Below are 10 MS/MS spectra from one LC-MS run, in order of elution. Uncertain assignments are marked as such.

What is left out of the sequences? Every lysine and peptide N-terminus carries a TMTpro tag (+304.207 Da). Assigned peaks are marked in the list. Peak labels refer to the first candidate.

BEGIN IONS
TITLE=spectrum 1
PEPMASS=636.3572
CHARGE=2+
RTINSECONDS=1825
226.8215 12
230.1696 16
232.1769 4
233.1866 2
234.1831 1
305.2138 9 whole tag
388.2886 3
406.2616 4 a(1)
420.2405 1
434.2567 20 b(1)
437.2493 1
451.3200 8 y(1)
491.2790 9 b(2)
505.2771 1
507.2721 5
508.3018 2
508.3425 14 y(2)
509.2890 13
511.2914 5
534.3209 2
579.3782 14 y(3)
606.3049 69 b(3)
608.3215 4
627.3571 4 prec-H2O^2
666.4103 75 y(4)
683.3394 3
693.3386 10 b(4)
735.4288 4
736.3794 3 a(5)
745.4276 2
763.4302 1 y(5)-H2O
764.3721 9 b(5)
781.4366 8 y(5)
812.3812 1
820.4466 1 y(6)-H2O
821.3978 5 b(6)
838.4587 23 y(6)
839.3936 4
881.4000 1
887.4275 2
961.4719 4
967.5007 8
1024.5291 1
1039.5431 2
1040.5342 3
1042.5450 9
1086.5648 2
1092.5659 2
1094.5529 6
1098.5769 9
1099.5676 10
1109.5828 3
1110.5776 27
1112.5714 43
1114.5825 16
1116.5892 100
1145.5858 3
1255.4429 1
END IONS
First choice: EGN[Deamidated]SAGK (0.99)
Mods: deamidation on N3 | Calculated monoisotopic mass: 1270.7014 Da

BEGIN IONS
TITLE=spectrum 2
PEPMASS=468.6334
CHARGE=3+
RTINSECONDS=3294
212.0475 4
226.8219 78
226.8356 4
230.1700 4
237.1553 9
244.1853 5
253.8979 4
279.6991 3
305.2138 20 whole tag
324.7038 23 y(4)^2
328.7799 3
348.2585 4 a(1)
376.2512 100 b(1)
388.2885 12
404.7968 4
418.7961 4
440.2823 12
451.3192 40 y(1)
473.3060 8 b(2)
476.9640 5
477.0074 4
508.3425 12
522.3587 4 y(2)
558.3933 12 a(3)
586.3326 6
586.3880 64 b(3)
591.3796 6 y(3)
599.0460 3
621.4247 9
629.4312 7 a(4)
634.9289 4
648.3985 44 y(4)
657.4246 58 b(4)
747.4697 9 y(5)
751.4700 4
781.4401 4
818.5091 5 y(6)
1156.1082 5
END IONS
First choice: APIAVGS[Dehydrated]AK (0.90)
Mods: dehydration on S7 | Calculated monoisotopic mass: 1402.8793 Da | Protein's organism: Bdellovibrio bacteriovorus

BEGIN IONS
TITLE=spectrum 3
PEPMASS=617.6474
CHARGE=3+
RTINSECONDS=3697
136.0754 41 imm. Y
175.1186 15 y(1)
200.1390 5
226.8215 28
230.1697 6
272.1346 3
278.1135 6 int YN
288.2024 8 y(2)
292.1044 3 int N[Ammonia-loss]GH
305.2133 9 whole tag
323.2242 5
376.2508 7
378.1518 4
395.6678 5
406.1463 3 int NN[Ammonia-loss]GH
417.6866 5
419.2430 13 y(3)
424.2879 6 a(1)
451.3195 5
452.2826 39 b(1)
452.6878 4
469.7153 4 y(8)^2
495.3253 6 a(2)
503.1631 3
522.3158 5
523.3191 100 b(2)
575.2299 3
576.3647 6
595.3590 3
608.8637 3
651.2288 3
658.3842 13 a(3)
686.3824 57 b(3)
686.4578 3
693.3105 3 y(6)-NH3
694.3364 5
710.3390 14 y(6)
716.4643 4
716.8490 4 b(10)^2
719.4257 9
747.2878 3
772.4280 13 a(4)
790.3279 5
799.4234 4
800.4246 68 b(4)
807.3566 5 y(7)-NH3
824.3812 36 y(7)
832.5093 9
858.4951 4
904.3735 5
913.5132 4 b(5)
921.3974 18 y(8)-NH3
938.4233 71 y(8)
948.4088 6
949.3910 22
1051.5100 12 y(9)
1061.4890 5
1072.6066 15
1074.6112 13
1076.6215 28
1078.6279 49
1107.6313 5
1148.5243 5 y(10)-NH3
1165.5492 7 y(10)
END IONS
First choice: FAYNINNN[Ammonia-loss]GHMLR (0.70)

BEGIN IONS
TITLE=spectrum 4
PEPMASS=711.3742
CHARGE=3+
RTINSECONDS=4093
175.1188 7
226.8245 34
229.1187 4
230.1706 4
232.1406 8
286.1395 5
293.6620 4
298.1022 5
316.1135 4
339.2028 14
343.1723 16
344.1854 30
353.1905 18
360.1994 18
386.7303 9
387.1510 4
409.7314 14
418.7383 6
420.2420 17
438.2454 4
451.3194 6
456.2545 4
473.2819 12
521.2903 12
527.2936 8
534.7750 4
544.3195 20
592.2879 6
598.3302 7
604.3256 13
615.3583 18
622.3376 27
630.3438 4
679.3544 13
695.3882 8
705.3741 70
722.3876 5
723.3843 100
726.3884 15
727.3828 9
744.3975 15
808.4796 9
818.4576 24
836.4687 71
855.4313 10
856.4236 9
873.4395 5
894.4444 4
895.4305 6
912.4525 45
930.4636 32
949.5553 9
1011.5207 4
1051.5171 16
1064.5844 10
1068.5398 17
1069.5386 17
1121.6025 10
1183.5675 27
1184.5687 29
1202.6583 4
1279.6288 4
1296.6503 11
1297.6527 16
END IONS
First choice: none found

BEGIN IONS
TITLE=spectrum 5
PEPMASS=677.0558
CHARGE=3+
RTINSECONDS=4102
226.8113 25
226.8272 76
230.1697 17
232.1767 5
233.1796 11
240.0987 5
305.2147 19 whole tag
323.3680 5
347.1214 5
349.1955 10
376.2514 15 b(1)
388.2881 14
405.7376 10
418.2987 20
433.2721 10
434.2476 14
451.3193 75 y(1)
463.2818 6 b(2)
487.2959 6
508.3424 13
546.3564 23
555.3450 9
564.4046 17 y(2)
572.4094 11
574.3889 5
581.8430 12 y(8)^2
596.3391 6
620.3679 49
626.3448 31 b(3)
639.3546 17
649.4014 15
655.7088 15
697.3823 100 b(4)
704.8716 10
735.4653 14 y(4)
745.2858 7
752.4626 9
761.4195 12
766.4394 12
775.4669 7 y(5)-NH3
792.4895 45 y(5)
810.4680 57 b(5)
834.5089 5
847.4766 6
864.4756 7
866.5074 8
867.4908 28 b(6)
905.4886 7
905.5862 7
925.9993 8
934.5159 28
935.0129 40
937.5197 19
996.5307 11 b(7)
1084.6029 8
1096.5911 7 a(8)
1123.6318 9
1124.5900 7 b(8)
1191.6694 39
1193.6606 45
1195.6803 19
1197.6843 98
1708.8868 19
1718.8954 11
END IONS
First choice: ASYAIGQ[Deamidated]QIGGNLK (0.95) or ASYAIGQQ[Deamidated]IGGNLK (0.05)
The doubt is over which residue is modified.
Mods: deamidation on Q7 | Calculated monoisotopic mass: 2028.1501 Da | Protein's organism: Bdellovibrio bacteriovorus

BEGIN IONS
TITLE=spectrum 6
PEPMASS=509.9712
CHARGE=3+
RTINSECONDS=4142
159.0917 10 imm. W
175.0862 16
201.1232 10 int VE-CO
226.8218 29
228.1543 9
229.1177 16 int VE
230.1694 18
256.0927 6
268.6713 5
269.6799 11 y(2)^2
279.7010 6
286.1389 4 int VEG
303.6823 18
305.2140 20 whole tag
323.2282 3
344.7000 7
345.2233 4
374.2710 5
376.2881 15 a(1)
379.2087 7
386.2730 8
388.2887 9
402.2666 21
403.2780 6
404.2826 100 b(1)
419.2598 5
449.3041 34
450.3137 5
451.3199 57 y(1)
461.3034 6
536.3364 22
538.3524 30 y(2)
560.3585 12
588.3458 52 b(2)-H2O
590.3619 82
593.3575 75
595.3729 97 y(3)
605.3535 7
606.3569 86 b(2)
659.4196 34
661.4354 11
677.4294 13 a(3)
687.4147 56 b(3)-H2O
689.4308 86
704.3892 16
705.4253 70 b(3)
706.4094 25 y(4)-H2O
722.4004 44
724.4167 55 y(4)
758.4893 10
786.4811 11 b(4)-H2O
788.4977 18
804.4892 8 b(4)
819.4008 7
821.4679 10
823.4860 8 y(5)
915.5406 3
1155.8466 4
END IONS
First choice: VW[Oxidation]VVEGSK (0.75)

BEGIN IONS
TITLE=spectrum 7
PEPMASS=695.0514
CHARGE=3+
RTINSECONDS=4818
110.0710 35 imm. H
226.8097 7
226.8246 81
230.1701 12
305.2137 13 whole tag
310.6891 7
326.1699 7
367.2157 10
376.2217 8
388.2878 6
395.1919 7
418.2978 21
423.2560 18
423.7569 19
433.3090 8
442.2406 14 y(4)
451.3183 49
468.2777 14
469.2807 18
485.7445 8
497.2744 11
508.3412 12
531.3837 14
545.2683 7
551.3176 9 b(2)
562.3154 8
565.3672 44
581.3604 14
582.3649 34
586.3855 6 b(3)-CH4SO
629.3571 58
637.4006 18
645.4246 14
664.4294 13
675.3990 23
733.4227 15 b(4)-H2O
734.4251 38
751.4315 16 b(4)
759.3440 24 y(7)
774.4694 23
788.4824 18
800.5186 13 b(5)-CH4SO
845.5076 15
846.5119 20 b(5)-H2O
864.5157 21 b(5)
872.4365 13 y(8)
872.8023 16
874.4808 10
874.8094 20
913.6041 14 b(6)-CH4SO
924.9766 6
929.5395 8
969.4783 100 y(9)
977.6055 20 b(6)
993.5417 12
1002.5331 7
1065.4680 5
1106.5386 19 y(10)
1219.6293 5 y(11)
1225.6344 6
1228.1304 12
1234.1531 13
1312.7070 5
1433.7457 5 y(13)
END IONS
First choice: M[Oxidation]VVTLIHPIAMDD[Dehydrated]GLR (0.80)

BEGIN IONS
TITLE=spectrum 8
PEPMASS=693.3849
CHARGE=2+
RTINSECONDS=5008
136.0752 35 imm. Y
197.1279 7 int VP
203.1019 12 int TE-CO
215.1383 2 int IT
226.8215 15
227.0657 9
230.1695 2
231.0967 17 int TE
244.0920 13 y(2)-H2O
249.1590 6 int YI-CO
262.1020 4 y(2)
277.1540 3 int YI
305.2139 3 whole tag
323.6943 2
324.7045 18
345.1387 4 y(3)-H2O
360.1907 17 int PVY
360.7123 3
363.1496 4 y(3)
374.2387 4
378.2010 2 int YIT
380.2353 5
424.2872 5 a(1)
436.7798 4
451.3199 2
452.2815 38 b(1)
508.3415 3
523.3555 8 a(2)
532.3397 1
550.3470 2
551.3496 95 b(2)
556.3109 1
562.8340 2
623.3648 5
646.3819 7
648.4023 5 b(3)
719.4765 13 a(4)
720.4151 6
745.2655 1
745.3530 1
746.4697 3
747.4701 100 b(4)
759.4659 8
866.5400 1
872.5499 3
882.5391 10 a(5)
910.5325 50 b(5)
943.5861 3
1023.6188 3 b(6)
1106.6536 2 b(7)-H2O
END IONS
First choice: FVPVYITEN (0.99)
Mods: only the fixed ones | Calculated monoisotopic mass: 1384.7563 Da | Protein's organism: Bdellovibrio bacteriovorus

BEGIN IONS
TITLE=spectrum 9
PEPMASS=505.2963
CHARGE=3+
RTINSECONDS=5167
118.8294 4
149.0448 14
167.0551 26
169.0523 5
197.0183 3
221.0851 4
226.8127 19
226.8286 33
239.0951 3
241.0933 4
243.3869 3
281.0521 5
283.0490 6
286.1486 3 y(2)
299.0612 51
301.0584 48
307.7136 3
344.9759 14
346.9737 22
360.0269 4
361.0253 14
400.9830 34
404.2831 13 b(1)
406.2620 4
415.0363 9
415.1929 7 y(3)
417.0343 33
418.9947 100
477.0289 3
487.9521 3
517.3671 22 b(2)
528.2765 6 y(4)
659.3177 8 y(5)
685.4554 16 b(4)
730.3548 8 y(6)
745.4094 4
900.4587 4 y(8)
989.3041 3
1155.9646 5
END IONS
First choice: VLPAVAMLEE[Dehydrated]R (0.65) or VLPAVAMLE[Dehydrated]ER (0.20)
The doubt is over which residue is modified.

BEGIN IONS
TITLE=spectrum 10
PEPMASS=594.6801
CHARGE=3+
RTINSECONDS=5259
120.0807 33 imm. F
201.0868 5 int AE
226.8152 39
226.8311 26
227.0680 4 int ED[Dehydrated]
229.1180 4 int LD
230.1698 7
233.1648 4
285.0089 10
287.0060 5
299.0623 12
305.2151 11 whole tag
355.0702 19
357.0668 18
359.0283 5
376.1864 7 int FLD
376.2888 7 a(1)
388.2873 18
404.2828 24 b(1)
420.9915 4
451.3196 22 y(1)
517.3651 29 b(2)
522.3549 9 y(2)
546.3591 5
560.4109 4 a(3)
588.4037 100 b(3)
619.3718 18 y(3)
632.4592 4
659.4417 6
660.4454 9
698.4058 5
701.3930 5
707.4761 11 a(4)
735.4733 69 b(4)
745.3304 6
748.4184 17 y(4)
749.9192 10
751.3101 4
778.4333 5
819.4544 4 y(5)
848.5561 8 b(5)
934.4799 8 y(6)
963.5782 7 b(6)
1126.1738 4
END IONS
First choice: VLAFLDAED[Dehydrated]AK (0.90)
Mods: dehydration on D9 | Calculated monoisotopic mass: 1781.0220 Da | Protein's organism: Bdellovibrio bacteriovorus

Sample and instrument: Proteins were subjected to digestion with trypsin. Spectra were acquired on Orbitrap Fusion Lumos.